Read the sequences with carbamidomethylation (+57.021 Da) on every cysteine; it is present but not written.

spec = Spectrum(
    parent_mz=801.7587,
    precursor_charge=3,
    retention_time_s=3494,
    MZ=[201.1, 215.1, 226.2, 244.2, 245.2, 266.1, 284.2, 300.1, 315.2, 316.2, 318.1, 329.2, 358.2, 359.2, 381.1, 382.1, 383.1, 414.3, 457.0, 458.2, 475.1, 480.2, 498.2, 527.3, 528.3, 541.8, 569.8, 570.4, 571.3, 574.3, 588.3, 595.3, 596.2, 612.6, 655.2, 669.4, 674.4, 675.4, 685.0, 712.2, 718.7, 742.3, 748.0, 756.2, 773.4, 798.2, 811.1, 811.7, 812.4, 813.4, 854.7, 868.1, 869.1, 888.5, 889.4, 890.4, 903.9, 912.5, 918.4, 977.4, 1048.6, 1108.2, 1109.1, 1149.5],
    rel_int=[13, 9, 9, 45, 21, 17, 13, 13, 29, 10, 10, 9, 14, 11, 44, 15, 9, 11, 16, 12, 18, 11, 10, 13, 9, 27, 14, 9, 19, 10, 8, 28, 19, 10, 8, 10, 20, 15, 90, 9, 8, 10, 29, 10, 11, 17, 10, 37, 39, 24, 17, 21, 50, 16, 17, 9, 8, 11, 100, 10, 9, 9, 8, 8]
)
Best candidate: K[+70.0419]MLADLAVNDLTAFNQLADAAK (confidence 0.85)
Modified residues: butyrylation on K1
Theoretical neutral mass: 2402.2515 Da
Precursor error: +1.1 ppm
Protein match: Large ribosomal subunit protein bL20 (rplT, P55873)
Position in protein: 93-114
Species: Bacillus subtilis
Precursor neutral mass: 2402.254 Da
Assigned peaks:
y2-NH3+: 201.1
b5++: 315.2
b8++: 457.0
y5+: 475.1
y6-H2O+: 570.4
b10++ or y6-NH3+: 571.3
y6+: 588.3
b6+: 742.3
y8-H2O+: 812.4
y17++: 888.5
b8+: 912.5
y9+: 977.4
y10+: 1048.6
y11+: 1149.5

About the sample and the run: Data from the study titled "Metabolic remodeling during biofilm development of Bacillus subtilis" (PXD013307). The sample analysed here came from Bacillus subtilis subsp. subtilis NCIB 3610 = ATCC 6051 = DSM 10. The sample: strain: NCIB 3610; material: pellicle biofilm cells; time: 28 h. Proteins were proteolysed with trypsin. Fragmentation = HCD. Expect fragment mass errors of up to 0.5 m/z.